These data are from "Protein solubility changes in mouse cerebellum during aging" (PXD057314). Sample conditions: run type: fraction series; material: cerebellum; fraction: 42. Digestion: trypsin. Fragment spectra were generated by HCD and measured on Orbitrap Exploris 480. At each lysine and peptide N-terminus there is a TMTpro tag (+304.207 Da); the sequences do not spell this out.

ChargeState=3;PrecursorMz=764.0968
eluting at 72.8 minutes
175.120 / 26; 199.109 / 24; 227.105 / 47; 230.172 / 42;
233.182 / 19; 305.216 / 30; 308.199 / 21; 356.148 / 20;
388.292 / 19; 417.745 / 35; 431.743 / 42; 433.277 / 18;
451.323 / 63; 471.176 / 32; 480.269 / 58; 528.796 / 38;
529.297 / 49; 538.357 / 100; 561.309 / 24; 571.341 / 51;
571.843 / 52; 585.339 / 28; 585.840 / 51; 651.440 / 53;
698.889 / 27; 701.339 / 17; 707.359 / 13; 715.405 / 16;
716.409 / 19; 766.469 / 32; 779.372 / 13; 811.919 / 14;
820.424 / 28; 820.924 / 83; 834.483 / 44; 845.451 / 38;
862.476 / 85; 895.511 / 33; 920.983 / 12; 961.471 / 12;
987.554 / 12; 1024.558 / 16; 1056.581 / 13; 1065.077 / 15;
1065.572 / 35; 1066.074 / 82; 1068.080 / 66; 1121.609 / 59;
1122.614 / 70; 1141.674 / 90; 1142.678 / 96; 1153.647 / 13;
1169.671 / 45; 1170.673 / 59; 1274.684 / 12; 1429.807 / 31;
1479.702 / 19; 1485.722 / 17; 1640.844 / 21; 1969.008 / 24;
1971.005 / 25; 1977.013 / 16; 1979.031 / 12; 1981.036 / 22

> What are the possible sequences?
QSRGEPPLPEEDLSK, probability 99%

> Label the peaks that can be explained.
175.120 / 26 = unknown; 199.109 / 24 = unknown; 227.105 / 47 = unknown; 230.172 / 42 = unknown;
233.182 / 19 = unknown; 305.216 / 30 = whole tag; 308.199 / 21 = internal PPL; 356.148 / 20 = internal PEE;
388.292 / 19 = unknown; 417.745 / 35 = unknown; 431.743 / 42 = b5 2+; 433.277 / 18 = b1;
451.323 / 63 = y1; 471.176 / 32 = internal PEED; 480.269 / 58 = b6 2+; 528.796 / 38 = b7 2+;
529.297 / 49 = b7 2+ isotope; 538.357 / 100 = y2; 561.309 / 24 = y7 2+; 571.341 / 51 = unknown;
571.843 / 52 = unknown; 585.339 / 28 = b8 2+; 585.840 / 51 = unknown; 651.440 / 53 = y3;
698.889 / 27 = unknown; 701.339 / 17 = unknown; 707.359 / 13 = unknown; 715.405 / 16 = unknown;
716.409 / 19 = b4-NH3; 766.469 / 32 = y4; 779.372 / 13 = unknown; 811.919 / 14 = unknown;
820.424 / 28 = b12 2+; 820.924 / 83 = unknown; 834.483 / 44 = a5; 845.451 / 38 = b5-NH3;
862.476 / 85 = b5; 895.511 / 33 = y5; 920.983 / 12 = unknown; 961.471 / 12 = unknown;
987.554 / 12 = unknown; 1024.558 / 16 = y6; 1056.581 / 13 = b7; 1065.077 / 15 = unknown;
1065.572 / 35 = unknown; 1066.074 / 82 = unknown; 1068.080 / 66 = unknown; 1121.609 / 59 = y7;
1122.614 / 70 = y7 isotope; 1141.674 / 90 = a8; 1142.678 / 96 = a8 isotope; 1153.647 / 13 = unknown;
1169.671 / 45 = b8; 1170.673 / 59 = b8 isotope; 1274.684 / 12 = unknown; 1429.807 / 31 = unknown;
1479.702 / 19 = unknown; 1485.722 / 17 = unknown; 1640.844 / 21 = unknown; 1969.008 / 24 = unknown;
1971.005 / 25 = unknown; 1977.013 / 16 = unknown; 1979.031 / 12 = unknown; 1981.036 / 22 = unknown

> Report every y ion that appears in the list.
y1, y2, y3, y4, y5, y6 and y7.